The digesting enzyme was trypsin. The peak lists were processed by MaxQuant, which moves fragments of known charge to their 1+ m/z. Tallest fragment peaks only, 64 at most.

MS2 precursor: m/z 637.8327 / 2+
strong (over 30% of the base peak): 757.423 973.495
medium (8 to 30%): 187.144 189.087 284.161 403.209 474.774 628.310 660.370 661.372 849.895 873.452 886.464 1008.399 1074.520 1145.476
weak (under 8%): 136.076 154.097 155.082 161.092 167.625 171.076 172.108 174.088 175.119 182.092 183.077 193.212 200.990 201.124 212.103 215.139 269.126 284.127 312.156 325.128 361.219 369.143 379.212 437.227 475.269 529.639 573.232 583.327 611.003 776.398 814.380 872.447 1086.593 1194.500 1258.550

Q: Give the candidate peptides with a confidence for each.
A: STLSEPSAVVER (0.99)

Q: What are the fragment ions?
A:
161.09 a2
171.08 b2-18
175.12 y1
187.14 int TL-28
189.09 b2
201.12 int LS
215.14 int TL
284.16 b3-18
379.21 y7^2+
660.37 y6
757.42 y7
872.45 b9
886.46 y8
973.50 y9
1086.59 y10

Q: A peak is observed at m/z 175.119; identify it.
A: Ion: y1. m/z: 175.119. Corresponds to the last residue (R), charge 1+.

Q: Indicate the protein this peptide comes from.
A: 1,4-alpha-glucan branching enzyme (LOC113508887, A0A7E5X3P3, Trichoplusia ni), residues 489 to 500.